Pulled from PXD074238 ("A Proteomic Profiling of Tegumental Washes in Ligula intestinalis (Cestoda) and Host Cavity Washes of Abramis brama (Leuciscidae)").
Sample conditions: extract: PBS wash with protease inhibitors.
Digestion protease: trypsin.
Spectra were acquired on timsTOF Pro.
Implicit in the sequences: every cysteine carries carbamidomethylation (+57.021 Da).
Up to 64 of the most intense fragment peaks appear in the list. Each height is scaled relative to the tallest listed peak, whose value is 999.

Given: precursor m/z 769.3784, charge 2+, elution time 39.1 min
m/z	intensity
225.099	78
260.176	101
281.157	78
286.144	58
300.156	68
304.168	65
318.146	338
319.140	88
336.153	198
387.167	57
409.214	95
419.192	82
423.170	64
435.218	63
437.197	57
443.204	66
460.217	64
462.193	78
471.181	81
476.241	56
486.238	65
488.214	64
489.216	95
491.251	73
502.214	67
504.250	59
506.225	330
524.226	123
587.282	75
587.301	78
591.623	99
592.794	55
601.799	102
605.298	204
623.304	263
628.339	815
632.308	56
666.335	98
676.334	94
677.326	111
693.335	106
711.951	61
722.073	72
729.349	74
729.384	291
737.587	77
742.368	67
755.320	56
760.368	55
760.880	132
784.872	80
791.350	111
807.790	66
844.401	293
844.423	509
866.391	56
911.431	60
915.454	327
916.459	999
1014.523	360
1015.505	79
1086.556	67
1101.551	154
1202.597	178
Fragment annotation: y5 at 628.339, y6 +T at 729.384, y7 +D at 844.423, y8 +A at 915.454, y9 +V at 1014.523, y10 +S at 1101.551, y11 +T at 1202.597, y11²⁺ at 601.799, b3 +TSF at 336.153, b4 +T at 437.197, b5 +S at 524.226, b6 +V at 623.304, y11-H2O²⁺ at 592.794, y12-H2O²⁺ at 666.335, b3-H2O at 318.146, b4-H2O at 419.192, b5-H2O at 506.225, b6-H2O at 605.298, b7-H2O at 676.334, b8-H2O at 791.350, precursor-H2O²⁺ at 760.368
Leading candidate: TSFTSVADTPENLR
ID confidence: 99%
Could also be: none close
Mods: none
Calculated monoisotopic mass: 1536.7420 Da
Precursor error: +0.2 ppm
Explained intensity: 52%